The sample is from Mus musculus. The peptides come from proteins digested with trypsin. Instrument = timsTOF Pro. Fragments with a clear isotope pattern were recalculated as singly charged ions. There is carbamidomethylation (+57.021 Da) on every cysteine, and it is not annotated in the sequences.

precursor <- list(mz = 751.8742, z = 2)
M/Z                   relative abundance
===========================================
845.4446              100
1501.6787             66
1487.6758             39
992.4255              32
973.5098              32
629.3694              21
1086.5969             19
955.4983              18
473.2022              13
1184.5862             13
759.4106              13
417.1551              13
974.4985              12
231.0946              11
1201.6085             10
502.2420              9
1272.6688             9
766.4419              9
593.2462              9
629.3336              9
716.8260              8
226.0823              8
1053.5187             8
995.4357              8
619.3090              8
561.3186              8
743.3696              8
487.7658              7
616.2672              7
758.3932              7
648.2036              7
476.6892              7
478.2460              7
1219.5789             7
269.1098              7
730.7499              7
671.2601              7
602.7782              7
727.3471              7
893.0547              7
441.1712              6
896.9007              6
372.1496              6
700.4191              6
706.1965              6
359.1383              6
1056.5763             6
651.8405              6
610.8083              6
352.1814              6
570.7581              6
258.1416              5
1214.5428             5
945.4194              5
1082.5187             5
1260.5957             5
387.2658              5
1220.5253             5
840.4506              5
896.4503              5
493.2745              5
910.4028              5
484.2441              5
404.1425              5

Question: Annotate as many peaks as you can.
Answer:
- 387.2658: y(3)
- 629.3694: y(5)
- 845.4446: y(7)
- 973.5098: y(8)
- 1086.5969: y(9)
- 1201.6085: y(10)
- 1272.6688: y(11)
- 231.0946: b(2)
- 417.1551: b(4)
- 955.4983: y(8)-H2O
- 478.2460: y(8)-H2O^2+
- 1184.5862: y(10)-NH3
- 743.3696: p-NH3^2+
- 372.1496: int. ENQ

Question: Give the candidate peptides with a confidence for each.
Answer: TEADLQSENQVLR - near certain

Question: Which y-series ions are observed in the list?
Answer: y3, y5, y7, y8, y9, y10 and y11.

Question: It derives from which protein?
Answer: [F-actin]-monooxygenase MICAL1 (Mical1, Q8VDP3), residues 1010 to 1022.